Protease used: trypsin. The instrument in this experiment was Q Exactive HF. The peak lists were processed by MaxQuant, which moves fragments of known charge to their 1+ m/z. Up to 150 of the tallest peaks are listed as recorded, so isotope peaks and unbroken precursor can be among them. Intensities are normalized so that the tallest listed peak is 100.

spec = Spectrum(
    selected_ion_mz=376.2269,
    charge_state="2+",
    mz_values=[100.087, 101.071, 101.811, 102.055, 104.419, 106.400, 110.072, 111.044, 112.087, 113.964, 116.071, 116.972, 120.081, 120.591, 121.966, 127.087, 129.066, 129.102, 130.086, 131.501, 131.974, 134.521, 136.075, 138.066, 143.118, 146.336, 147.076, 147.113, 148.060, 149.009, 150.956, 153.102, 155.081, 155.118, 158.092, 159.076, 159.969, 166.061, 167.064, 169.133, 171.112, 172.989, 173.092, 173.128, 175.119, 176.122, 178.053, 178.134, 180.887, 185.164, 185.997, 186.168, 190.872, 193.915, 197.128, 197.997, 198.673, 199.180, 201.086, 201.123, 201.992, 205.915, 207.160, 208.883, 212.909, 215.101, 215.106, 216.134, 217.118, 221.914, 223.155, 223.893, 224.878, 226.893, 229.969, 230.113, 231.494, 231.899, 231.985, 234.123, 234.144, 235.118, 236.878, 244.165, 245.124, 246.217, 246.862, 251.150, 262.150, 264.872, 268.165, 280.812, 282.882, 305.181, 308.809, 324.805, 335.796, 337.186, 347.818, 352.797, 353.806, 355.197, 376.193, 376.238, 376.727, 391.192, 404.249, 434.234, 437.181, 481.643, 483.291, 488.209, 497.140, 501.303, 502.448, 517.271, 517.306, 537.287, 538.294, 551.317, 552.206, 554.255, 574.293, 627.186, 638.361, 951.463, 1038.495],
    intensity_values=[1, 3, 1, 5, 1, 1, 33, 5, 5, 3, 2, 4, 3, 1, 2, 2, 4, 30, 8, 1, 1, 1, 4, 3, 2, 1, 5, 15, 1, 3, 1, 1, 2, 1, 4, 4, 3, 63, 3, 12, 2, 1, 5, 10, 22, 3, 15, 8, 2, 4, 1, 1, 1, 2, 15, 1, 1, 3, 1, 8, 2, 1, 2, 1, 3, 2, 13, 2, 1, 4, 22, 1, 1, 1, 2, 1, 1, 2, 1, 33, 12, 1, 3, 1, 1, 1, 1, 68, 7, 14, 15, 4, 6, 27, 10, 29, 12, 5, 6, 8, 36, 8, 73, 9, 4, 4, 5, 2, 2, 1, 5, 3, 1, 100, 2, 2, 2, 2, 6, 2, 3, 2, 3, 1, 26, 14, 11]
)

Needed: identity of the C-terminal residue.
Lysine (K).

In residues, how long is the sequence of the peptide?
Residues: 7.

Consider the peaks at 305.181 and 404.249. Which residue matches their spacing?
The gap equals 99.068 and corresponds to valine (V), which has a residue mass of 99.068.

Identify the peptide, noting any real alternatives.
IHPVASK - near certain

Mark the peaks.
501.303 y5, 251.150 b2, 110.072 imm H, 129.102 y1-H2O, 305.181 y3, 638.361 y6, 223.155 a2, 147.113 y1, 268.165 internal PVA, 234.144 y2, 130.086 y1-NH3, 355.197 internal PVAS, 404.249 y4, 483.291 y5-H2O, 216.134 y2-H2O, 217.118 y2-NH3

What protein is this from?
Uridine 5'-monophosphate synthase (UMPS, P11172), residues 236 to 242.

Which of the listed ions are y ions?
y1, y2, y3, y4, y5 and y6.

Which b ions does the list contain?
b2.

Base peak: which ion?
m/z 501.303 is due to y5, that is, the last 5 residues (PVASK), charge 1+.